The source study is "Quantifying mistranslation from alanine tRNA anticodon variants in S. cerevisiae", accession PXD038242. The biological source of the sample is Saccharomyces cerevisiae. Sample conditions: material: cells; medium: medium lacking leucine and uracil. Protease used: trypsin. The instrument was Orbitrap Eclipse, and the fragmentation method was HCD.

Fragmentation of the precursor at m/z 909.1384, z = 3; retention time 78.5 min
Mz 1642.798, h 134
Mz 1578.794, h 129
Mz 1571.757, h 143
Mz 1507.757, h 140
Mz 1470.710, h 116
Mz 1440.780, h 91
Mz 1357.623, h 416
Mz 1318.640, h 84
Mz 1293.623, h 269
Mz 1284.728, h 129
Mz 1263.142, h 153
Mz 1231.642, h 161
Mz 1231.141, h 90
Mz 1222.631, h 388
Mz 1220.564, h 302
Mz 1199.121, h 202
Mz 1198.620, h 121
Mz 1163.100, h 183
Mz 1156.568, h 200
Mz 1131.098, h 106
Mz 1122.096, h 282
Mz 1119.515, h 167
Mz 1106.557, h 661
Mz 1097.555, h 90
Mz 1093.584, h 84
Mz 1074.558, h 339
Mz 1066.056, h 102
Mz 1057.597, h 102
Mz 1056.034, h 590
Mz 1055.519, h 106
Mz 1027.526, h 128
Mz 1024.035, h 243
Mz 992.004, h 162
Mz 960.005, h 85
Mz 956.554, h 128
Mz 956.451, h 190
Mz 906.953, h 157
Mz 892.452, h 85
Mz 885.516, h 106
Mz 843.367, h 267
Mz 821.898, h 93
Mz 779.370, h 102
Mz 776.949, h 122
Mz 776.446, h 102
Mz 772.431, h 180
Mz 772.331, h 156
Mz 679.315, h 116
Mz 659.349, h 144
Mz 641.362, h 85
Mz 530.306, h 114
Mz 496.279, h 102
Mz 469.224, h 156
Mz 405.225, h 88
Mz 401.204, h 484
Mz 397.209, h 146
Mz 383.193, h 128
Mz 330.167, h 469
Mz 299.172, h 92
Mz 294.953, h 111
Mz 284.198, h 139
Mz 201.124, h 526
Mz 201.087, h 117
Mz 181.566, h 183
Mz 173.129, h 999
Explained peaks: a(2) (173.129) | int(EA) (201.087) | b(2) (201.124) | int(GAK[Acetyl]) (299.172) | b(3) (330.167) | b(4)-18 (383.193) | b(4) (401.204) | y(3)-64 (405.225) | y(3) (469.224) | b(5)-18 (496.279) | y(11)^2 (679.315) | y(6) (772.331) | y(7)-64 (779.370) | y(14)^2 (821.898) | y(7) (843.367) | y(8)-64 (892.452) | y(15)^2 (906.953) | y(8) (956.451) | y(16)-64^2 (960.005) | y(16)^2 (992.004) | y(18)-64^2 (1024.035) | y(17)^2 (1027.526) | y(9)-64 (1055.519) | y(18)^2 (1056.034) | y(19)-64^2 (1074.558) | y(19)-18^2 (1097.555) | y(19)^2 (1106.557) | y(9) (1119.515) | y(20)-64^2 (1131.098) | y(10)-64 (1156.568) | y(20)^2 (1163.100) | y(21)^2 (1198.620) | y(21)^2 M+1 (1199.121) | y(10) (1220.564) | y(22)-64^2 (1231.141) | y(22)-64^2 M+1 (1231.642) | y(22)^2 (1263.142) | y(11)-64 (1293.623) | y(11) (1357.623) | y(12) (1470.710) | y(13)-64 (1507.757) | y(13) (1571.757) | y(14)-64 (1578.794) | y(14) (1642.798)
What it could be:
1) TVEALTGAK[Acetyl]K[Acetyl]ATIHTYLATSDM[Oxidation]FR	0.90
Chemical formula: C120H193N31O39S
Calculated mass: 2724.3793 Da
Precursor mass error: +5.2 ppm
Precursor neutral mass: 2724.393 Da